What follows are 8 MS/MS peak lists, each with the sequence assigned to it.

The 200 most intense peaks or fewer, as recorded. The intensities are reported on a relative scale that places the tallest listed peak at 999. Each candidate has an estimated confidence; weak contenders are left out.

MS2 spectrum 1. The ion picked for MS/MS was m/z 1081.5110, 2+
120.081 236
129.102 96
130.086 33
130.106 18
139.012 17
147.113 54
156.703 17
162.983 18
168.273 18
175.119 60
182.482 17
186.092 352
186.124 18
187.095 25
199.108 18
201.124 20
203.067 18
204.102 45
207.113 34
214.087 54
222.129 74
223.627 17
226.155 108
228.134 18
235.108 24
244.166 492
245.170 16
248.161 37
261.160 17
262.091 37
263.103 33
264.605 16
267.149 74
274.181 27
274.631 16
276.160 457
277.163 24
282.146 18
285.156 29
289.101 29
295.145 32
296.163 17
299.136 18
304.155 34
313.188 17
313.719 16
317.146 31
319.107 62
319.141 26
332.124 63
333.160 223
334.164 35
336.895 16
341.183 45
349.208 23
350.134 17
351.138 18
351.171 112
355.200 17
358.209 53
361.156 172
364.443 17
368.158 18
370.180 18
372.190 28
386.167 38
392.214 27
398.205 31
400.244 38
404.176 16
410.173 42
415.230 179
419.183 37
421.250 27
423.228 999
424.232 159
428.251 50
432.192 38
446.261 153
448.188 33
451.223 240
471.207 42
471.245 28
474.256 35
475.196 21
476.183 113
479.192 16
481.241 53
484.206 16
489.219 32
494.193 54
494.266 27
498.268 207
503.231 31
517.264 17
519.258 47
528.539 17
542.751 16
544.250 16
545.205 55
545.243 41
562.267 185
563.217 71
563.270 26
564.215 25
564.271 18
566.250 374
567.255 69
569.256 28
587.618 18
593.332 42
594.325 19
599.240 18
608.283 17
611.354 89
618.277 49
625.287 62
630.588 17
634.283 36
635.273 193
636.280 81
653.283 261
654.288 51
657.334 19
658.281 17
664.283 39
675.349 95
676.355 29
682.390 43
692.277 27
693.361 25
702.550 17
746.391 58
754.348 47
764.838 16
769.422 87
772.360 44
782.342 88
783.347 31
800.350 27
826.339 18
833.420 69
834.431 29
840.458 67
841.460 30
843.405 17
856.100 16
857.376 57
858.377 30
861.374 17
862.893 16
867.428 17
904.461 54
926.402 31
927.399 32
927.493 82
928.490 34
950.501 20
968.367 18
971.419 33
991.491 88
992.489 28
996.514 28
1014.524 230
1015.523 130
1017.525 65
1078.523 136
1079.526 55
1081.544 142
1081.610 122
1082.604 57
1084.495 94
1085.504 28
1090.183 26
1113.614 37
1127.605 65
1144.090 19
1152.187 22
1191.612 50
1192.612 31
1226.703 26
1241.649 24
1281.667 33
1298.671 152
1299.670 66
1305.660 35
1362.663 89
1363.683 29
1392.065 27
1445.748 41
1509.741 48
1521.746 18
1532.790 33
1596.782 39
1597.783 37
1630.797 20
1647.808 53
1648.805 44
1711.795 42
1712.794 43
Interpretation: RFFDSFGNLSSASAIM[Oxidation]GNPK
Reliability: probable, 90%
Matched intensity: 36%
Observed mass: 2161.007 Da
Annotated peaks: F immonium (120.081), y(1)-18 (129.102), y(1)-17 (130.086), y(1)-18 13C (130.106), y(1) (147.113), y(2)-18 (226.155), y(2) (244.166), y(2) 13C (245.170), GNL internal (285.156), SASA internal (317.146), M[Oxidation]GN internal (319.107), FGN internal (319.141), FDS-18 internal (332.124), y(3)-17 (341.183), FDS internal (350.134), y(3) (358.209), GNLS internal (372.190), y(4)-17 (398.205), FFD internal (410.173), y(4) (415.230), IM[Oxidation]GN internal (432.192), y(5)-64 (498.268), y(5)-17 (545.243), y(5) (562.267), y(5) 13C (563.270), y(5) 13C2 (564.271), y(6)-64 (611.354), y(6) (675.349), y(6) 13C (676.355), y(7)-64 (682.390), y(7) (746.391), y(8)-64 (769.422), y(8) (833.420), y(9)-64 (840.458), y(9)-64 13C (841.460), y(9) (904.461), y(10)-64 (927.493), y(10)-64 13C (928.490), y(10) (991.491), y(10) 13C (992.489), y(11)-64 (1014.524), y(11)-64 13C (1015.523), y(11) (1078.523), y(11) 13C (1079.526), y(12)-64 (1127.605), y(12) (1191.612), y(12) 13C (1192.612), y(13)-64 (1241.649), y(14)-64 (1298.671), y(14)-64 13C (1299.670), y(13) (1305.660), y(14) (1362.663), y(15)-64 (1445.748), y(15) (1509.741), y(16) (1596.782), y(16) 13C (1597.783), y(17)-64 (1647.808), y(17)-64 13C (1648.805), y(17) (1711.795), y(17) 13C (1712.794)

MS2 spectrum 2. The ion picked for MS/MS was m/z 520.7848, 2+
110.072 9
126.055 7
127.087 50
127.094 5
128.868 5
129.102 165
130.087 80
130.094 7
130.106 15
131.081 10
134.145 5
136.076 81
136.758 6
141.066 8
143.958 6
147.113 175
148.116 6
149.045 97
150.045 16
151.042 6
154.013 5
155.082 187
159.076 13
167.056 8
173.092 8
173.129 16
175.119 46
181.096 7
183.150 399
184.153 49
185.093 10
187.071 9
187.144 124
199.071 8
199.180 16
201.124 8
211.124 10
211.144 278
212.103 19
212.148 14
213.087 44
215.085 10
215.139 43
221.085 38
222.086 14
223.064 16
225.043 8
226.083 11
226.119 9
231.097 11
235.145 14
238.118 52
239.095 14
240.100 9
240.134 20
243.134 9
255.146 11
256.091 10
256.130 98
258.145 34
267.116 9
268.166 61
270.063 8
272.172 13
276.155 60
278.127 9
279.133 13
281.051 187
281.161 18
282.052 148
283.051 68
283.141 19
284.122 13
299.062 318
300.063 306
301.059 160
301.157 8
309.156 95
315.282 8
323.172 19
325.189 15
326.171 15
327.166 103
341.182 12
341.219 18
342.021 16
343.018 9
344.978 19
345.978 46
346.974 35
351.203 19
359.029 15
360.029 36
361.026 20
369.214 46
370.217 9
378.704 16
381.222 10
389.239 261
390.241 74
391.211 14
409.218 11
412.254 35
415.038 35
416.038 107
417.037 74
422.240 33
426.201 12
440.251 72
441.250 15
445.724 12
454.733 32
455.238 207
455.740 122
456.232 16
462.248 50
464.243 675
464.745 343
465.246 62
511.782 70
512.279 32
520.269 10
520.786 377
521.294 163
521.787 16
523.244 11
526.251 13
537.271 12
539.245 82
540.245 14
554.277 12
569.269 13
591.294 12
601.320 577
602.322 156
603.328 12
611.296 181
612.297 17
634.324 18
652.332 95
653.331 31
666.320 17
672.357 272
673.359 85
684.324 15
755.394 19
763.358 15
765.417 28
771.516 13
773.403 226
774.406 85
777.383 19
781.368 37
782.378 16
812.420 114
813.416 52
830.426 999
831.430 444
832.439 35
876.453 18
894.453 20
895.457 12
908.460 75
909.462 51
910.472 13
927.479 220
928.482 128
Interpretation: LPGTAPDLEK
Reliability: secure, 99%
Matched intensity: 70%
From protein: Plasma membrane calcium-transporting ATPase 2 (ATP2B2, Q01814)
Taxon: Homo sapiens
Observed mass: 1039.555 Da
Annotated peaks: PG-28 internal (127.087), y(1)-18 (129.102), y(1)-17 (130.087), y(1)-18 13C (130.106), GT-28 internal (131.081), GT-18 internal (141.066), y(1) (147.113), y(1) 13C (148.116), PG internal (155.082), GT internal (159.076), TA internal (173.092), a(2) (183.150), a(2) 13C (184.153), PD-28 internal (185.093), b(2) (211.144), b(2) 13C (212.148), PD internal (213.087), LE-28 internal (215.139), PGT-18 internal (238.118), LE internal (243.134), PGT internal (256.130), y(2)-18 (258.145), b(3) (268.166), y(2) (276.155), APD internal (284.122), PDL internal (326.171), PGTA internal (327.166), a(4) (341.219), b(4)-18 (351.203), b(4) (369.214), b(4) 13C (370.217), y(3) (389.239), y(3) 13C (390.241), a(5) (412.254), b(5)-18 (422.240), b(5) (440.251), b(5) 13C (441.250), y(9)-18^2+ (455.238), y(9)-18^2+ 13C (455.740), y(9)^2+ (464.243), y(9)^2+ 13C (464.745), y(9)^2+ 13C2 (465.246), precursor-18^2+ (511.782), precursor-18^2+ 13C (512.279), precursor^2+ (520.786), PGTAPD internal (539.245), PGTAPD internal 13C (540.245), y(5) (601.320), y(5) 13C (602.322), y(5) 13C2 (603.328), b(7)-18 (634.324), b(7) (652.332), b(7) 13C (653.331), y(6) (672.357), y(6) 13C (673.359), y(7)-18 (755.394), b(8) (765.417), y(7) (773.403), y(7) 13C (774.406), y(8)-18 (812.420), y(8) (830.426), y(8) 13C (831.430), y(8) 13C2 (832.439), b(9)-18 (876.453), b(9) (894.453), b(9) 13C (895.457), y(9) (927.479), y(9) 13C (928.482)

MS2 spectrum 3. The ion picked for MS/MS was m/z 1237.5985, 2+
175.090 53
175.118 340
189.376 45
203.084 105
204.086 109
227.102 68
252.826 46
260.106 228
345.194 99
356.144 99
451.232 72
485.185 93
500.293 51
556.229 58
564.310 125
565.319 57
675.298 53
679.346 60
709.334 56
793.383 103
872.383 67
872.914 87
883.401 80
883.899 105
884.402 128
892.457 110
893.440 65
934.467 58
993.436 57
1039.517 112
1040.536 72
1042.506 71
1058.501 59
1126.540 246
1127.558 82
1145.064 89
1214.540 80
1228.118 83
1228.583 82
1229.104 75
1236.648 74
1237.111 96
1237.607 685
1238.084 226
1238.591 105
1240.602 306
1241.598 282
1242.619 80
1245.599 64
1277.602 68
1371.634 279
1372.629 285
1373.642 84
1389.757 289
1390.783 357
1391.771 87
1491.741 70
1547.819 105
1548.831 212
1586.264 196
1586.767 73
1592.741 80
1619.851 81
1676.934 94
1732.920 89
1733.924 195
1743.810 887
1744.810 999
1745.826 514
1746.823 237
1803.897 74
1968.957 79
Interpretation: [Acetyl]-DTGISSKAMGIMNSFVNDIFER
Reliability: probable, 90%
Matched intensity: 49%
Observed mass: 2473.182 Da
Annotated peaks: y(1) (175.118), AMG internal (260.106), y(3) (451.232), y(4) (564.310), y(5) (679.346), b(14)-18^2+ (709.334), y(6) (793.383), y(7) (892.457), y(8) (1039.517), y(9) (1126.540), precursor-18^2+ (1228.583), y(10) (1240.602), y(10) 13C (1241.598), y(11) (1371.634), y(11) 13C (1372.629), y(11) 13C2 (1373.642), y(15) (1743.810), y(15) 13C (1744.810), y(15) 13C2 (1745.826), y(15) 13C3 (1746.823)

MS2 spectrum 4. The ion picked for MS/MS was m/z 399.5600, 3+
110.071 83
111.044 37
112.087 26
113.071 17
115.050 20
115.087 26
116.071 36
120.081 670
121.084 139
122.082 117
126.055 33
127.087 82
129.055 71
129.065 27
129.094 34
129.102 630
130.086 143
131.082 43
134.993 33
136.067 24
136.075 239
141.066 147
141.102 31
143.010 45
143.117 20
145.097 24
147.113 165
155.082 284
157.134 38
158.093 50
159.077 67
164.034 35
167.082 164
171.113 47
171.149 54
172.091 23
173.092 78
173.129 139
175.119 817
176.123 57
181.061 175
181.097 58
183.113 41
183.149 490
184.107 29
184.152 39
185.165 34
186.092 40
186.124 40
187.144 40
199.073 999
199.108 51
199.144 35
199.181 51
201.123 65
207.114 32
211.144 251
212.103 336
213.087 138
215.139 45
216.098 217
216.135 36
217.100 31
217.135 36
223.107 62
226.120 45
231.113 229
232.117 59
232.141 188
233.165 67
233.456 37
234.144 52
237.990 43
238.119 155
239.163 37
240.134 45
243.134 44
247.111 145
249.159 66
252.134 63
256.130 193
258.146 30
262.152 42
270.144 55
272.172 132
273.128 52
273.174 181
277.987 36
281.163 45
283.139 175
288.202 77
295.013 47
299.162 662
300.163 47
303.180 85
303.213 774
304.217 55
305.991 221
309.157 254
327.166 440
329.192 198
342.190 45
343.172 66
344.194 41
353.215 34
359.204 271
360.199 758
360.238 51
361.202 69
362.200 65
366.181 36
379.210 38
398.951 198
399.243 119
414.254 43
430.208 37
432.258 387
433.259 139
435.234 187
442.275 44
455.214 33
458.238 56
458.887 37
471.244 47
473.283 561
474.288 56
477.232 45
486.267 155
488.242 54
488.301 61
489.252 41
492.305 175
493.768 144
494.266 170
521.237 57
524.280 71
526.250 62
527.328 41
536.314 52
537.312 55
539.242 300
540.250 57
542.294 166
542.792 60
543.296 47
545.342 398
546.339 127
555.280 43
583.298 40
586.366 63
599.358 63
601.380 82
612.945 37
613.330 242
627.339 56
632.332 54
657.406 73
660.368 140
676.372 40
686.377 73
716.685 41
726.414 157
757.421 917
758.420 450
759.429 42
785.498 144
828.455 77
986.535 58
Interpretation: LPGTAPDLEKR
Reliability: secure, 99%
Matched intensity: 32%
From protein: Plasma membrane calcium-transporting ATPase 2 (ATP2B2, Q01814)
Taxon: Homo sapiens
Observed mass: 1195.658 Da
Annotated peaks: R-17 immonium (112.087), y(1)-17 (158.093), y(1) (175.119), y(1) 13C (176.123), a(2) (183.149), a(2) 13C (184.152), b(2) (211.144), PGT-18 internal (238.119), TAP-18 internal (252.134), PGT internal (256.130), TAP internal (270.144), y(4)^2+ (273.174), y(2) (303.213), y(2) 13C (304.217), PGTA internal (327.166), y(6)^2+ (379.210), y(3) (432.258), y(3) 13C (433.259), PDLE internal (455.214), y(9)^2+ (493.768), y(9)^2+ 13C (494.266), y(4)-18 (527.328), y(10)^2+ (542.294), y(10)^2+ 13C (542.792), y(10)^2+ 13C2 (543.296), y(4) (545.342), y(5) (660.368), y(6) (757.421), y(6) 13C (758.420), y(6) 13C2 (759.429), y(7) (828.455), y(9) (986.535)

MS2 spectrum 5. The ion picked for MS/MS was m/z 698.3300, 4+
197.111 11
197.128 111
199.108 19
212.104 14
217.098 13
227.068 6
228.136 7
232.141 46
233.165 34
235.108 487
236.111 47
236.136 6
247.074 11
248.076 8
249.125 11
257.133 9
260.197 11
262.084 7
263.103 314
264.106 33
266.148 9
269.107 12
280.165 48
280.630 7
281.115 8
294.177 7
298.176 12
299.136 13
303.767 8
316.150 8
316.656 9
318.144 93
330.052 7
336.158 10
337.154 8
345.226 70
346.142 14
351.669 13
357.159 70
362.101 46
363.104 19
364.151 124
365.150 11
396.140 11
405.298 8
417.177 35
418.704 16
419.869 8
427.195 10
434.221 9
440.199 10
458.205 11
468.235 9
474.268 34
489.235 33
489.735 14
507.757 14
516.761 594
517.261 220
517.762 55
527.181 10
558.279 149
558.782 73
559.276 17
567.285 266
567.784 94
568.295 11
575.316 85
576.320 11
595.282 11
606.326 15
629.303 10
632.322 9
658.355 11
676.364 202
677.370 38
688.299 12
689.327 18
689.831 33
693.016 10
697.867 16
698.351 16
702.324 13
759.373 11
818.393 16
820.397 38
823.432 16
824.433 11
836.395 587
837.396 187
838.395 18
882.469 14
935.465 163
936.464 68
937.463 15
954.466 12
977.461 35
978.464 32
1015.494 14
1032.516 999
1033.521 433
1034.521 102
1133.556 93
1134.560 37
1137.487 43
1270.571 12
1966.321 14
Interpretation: [Acetyl]-GDSWGILFSHPRDFTPVC[Carbamidomethyl]TTELGR
Reliability: probable, 90%
Matched intensity: 83%
From protein: Peroxiredoxin-6 (PRDX6, P30041)
Taxon: Homo sapiens
Observed mass: 2789.291 Da
Annotated peaks: PV internal (197.128), TP internal (199.108), FS-18 internal (217.098), y(2) (232.141), FS internal (235.108), FS internal 13C (236.111), FT internal (249.125), C[Carbamidomethyl]T internal (262.084), DF internal (263.103), DF internal 13C (264.106), TPV-18 internal (280.165), TPV internal (298.176), y(3) (345.226), DFT-18 internal (346.142), PVC[Carbamidomethyl] internal (357.159), DFT internal (364.151), y(7)^2+ (418.704), TPVC[Carbamidomethyl] internal (458.205), y(8)^2+ (468.235), y(4) (474.268), y(9)-18^2+ (507.757), y(9)^2+ (516.761), y(9)^2+ 13C (517.261), y(9)^2+ 13C2 (517.762), y(10)^2+ (567.285), y(10)^2+ 13C (567.784), y(5) (575.316), y(5) 13C (576.320), y(6)-18 (658.355), y(6) (676.364), y(6) 13C (677.370), PVC[Carbamidomethyl]TTE internal (688.299), b(12)-17^2+ (689.831), y(7) (836.395), y(7) 13C (837.396), y(7) 13C2 (838.395), y(8) (935.465), y(8) 13C (936.464), y(8) 13C2 (937.463), y(9)-17 (1015.494), y(9) (1032.516), y(9) 13C (1033.521), y(9) 13C2 (1034.521), y(10) (1133.556), y(10) 13C (1134.560)

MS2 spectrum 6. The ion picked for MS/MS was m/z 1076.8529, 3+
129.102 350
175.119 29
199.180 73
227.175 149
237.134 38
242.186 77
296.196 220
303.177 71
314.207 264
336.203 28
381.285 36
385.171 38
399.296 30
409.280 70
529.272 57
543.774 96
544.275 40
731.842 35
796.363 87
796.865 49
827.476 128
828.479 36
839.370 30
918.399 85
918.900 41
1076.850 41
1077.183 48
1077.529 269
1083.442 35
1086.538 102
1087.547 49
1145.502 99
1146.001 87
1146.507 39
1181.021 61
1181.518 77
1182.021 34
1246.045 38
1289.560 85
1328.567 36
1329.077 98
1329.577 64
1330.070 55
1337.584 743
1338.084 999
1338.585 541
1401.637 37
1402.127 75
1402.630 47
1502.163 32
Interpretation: LLSLKPSEAPELDEDEGFGDWSQRPEQR
Reliability: probable, 90%
Matched intensity: 81%
From protein: Lymphocyte-specific protein 1 (LSP1, P33241)
Taxon: Homo sapiens
Observed mass: 3227.537 Da
Annotated peaks: y(1) (175.119), a(2) (199.180), b(2) (227.175), LK internal (242.186), b(3)-18 (296.196), y(2) (303.177), b(3) (314.207), PSEA internal (385.171), b(4)-18 (409.280), y(4) (529.272), y(8)^2+ (543.774), y(8)^2+ 13C (544.275), y(12)^2+ (731.842), y(13)^2+ (796.363), y(13)^2+ 13C (796.865), y(15)^2+ (918.399), y(15)^2+ 13C (918.900), precursor^3+ (1076.850), precursor^3+ 13C (1077.183), y(8) (1086.538), y(8) 13C (1087.547), y(19)^2+ (1145.502), y(19)^2+ 13C (1146.001), y(19)^2+ 13C2 (1146.507), y(20)^2+ (1181.021), y(20)^2+ 13C (1181.518), y(20)^2+ 13C2 (1182.021), y(23)-18^2+ (1328.567), y(23)-17^2+ (1329.077), y(23)-17^2+ 13C (1329.577), y(23)-17^2+ 13C2 (1330.070), y(23)^2+ (1337.584), y(23)^2+ 13C (1338.084), y(23)^2+ 13C2 (1338.585), y(24)^2+ (1401.637), y(24)^2+ 13C (1402.127), y(24)^2+ 13C2 (1402.630)

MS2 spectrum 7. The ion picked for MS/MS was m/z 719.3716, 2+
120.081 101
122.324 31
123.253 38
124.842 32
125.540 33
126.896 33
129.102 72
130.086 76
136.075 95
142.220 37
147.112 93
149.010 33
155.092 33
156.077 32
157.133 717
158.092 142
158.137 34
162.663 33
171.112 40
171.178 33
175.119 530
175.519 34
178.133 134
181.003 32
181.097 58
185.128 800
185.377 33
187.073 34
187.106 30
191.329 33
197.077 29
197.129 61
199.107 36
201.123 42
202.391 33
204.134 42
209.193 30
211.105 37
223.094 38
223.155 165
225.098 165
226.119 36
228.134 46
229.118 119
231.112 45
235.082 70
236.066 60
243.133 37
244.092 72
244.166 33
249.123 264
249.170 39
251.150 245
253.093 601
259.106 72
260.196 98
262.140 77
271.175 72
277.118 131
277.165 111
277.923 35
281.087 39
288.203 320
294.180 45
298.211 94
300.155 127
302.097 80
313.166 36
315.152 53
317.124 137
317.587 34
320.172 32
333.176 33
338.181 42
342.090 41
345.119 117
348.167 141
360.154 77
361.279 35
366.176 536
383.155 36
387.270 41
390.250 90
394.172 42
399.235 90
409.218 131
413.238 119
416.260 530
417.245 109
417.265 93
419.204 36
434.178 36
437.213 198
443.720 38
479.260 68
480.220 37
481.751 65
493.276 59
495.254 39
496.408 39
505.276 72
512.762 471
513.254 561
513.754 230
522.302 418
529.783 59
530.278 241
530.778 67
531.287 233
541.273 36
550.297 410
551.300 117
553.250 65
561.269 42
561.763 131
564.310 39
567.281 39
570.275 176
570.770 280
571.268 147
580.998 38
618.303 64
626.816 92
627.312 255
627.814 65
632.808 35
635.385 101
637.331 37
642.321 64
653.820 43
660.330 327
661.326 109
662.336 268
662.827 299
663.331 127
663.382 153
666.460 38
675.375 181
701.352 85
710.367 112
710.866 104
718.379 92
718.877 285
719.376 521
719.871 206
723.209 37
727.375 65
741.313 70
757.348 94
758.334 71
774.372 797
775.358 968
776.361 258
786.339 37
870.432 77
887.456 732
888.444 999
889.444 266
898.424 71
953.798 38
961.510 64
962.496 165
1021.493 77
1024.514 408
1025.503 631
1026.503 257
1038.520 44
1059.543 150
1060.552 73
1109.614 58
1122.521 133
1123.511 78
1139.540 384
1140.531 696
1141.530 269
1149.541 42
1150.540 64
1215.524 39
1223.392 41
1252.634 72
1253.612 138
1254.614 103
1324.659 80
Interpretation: LAIDHLN[Deamidated]EDQLR
Reliability: probable, 90%
Also possible: LAIDHLNEDQ[Deamidated]LR, outside chance, 10%
Localization is not certain.
Matched intensity: 57%
From protein: Troponin T, cardiac muscle (TNNT2, P45379)
Taxon: Homo sapiens
Observed mass: 1436.729 Da
Annotated peaks for the first candidate: a(2) (157.133), y(1)-17 (158.092), a(2) 13C (158.137), y(1) (175.119), b(2) (185.128), ID-28 internal (201.123), HL-28 internal (223.155), DH-28 internal (225.098), ID internal (229.118), DQ internal (244.092), HL internal (251.150), DH internal (253.093), y(2)-17 (271.175), y(2) (288.203), b(3) (298.211), AID internal (300.155), IDH internal (366.176), y(3)-17 (399.235), b(4) (413.238), y(3) (416.260), y(3) 13C (417.265), AIDH internal (437.213), IDHL internal (479.260), y(8)^2+ (513.254), y(8)^2+ 13C (513.754), a(5) (522.302), b(5) (550.297), b(5) 13C (551.300), y(9)-18^2+ (561.763), y(9)^2+ (570.770), y(9)^2+ 13C (571.268), y(10)-18^2+ (618.303), y(10)^2+ (627.312), y(10)^2+ 13C (627.814), a(6) (635.385), y(5)-18 (642.321), y(11)-18^2+ (653.820), y(5) (660.330), y(11)^2+ (662.827), y(11)^2+ 13C (663.331), b(6) (663.382), precursor-18^2+ (710.367), precursor-18^2+ 13C (710.866), y(6)-18 (757.348), y(6)-17 (758.334), y(6) (775.358), y(6) 13C (776.361), y(7)-18 (870.432), y(7) (888.444), y(7) 13C (889.444), y(8) (1025.503), y(8) 13C (1026.503), y(9)-18 (1122.521), y(9) (1140.531), y(9) 13C (1141.530), b(10) (1150.540), y(10) (1253.612), y(10) 13C (1254.614), y(11) (1324.659)

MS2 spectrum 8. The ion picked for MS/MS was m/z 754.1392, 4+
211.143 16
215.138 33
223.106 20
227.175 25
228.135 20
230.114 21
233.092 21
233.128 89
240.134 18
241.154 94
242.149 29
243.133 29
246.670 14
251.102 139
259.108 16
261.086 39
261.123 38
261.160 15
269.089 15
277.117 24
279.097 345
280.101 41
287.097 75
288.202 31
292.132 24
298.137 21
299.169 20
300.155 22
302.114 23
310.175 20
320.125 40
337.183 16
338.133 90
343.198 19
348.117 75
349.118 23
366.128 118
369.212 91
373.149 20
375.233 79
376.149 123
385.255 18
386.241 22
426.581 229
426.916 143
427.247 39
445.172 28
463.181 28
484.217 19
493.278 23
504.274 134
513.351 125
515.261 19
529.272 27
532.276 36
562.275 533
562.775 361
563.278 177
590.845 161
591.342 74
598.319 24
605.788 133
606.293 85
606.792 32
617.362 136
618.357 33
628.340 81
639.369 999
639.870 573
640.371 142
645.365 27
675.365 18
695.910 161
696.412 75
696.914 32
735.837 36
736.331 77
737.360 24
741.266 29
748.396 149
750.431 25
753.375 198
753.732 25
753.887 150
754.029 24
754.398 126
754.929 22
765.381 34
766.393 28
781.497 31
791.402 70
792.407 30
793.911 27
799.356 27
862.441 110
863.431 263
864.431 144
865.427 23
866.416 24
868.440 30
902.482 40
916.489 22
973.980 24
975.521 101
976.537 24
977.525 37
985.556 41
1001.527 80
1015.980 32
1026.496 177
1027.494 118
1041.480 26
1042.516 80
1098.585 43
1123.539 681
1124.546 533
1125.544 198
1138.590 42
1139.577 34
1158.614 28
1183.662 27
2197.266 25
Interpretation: [Acetyl]-VPHLQKVFDRYKSYSPYDMLESIR
Reliability: probable, 90%
Matched intensity: 40%
Observed mass: 3012.528 Da
Annotated peaks: a(2) (211.143), y(2) (288.202), SYS-18 internal (320.125), SYS internal (338.133), y(3) (375.233), PYD internal (376.149), SPYD internal (463.181), y(4) (504.274), y(9)^2+ (562.275), y(9)^2+ 13C (562.775), y(9)^2+ 13C2 (563.278), y(10)^2+ (605.788), y(10)^2+ 13C (606.293), y(10)^2+ 13C2 (606.792), y(5) (617.362), y(6) (748.396), y(7) (863.431), y(7) 13C (864.431), y(7) 13C2 (865.427), b(14)^2+ (902.482), y(8) (1026.496), y(8) 13C (1027.494), y(9) (1123.539), y(9) 13C (1124.546), y(9) 13C2 (1125.544)

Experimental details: Source organism: Homo sapiens. The fragmentation method was HCD.